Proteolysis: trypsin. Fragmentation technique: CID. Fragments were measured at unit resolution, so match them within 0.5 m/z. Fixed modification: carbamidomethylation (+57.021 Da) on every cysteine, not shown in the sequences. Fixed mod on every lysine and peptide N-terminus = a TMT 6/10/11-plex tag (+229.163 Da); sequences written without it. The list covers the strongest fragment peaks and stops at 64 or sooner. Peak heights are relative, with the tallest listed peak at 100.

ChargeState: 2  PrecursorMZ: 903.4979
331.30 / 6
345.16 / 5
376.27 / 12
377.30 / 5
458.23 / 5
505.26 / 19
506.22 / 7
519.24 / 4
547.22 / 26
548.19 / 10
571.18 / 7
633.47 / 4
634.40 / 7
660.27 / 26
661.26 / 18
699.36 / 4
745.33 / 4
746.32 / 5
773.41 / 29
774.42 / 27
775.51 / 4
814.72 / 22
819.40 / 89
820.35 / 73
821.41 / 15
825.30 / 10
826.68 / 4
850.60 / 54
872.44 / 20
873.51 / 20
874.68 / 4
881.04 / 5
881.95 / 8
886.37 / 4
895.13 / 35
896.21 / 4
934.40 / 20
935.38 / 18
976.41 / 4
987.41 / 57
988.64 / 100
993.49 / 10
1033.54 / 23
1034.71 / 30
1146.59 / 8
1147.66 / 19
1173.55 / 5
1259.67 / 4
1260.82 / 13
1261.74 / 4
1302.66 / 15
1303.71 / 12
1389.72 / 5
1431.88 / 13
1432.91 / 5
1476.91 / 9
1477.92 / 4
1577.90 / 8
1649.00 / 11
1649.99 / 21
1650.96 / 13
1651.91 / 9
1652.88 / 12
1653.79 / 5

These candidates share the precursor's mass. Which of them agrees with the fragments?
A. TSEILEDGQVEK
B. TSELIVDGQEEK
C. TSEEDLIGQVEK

Candidate B, TSELIVDGQEEK. The number of matched b and y ions is 9 for A, 14 for B and 5 for C.

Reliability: high, 99%
Interpreted peaks:
376.27  y1
505.26  y2
634.40  y3
819.40  y5
934.40  y6
1033.54  y7
1146.59  y8
1259.67  y9
331.30  b1
547.22  b3
660.27  b4
773.41  b5
872.44  b6
987.41  b7
519.24  a3
506.22  y2 iso1
548.19  b3 iso1